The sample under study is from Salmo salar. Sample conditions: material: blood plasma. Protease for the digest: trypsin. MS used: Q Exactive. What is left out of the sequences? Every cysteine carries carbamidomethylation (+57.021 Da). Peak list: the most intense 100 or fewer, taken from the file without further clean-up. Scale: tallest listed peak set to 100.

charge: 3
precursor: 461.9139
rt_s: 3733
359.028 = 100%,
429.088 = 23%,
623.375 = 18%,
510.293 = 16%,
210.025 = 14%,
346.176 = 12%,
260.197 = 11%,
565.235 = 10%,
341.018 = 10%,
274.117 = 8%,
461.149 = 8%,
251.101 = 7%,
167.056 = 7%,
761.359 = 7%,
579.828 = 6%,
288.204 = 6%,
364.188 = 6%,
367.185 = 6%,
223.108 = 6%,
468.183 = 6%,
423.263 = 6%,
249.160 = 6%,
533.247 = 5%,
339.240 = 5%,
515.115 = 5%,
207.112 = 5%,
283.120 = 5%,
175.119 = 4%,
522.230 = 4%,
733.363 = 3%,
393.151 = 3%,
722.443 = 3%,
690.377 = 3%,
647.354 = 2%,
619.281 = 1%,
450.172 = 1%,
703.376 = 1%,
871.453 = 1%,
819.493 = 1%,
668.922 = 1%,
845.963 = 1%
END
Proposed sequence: GESHGPPVLSYLK
Probability: 99%
PTMs: none
Chemical formula: C63H98N16O19
Calculated mass: 1382.7194 Da
Error: +0.3 ppm
Backbone bonds with an ion: 7 of 12
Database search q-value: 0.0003
From protein: Vitamin K-dependent protein Z (prozb, A0A1S3MXU2)
Location: 321-333
Neutral mass: 1382.720 Da
Marked peaks:
y5: 623.375
y4: 510.293
internal LSY-H2O: 346.176
y2: 260.197
b6: 565.235
b6-H2O++: 274.117
b8: 761.359
internal LSY: 364.188
b5: 468.183
y3: 423.263
b6++: 283.120
a8: 733.363
b4-H2O: 393.151
y6: 722.443
b5-H2O: 450.172
y7: 819.493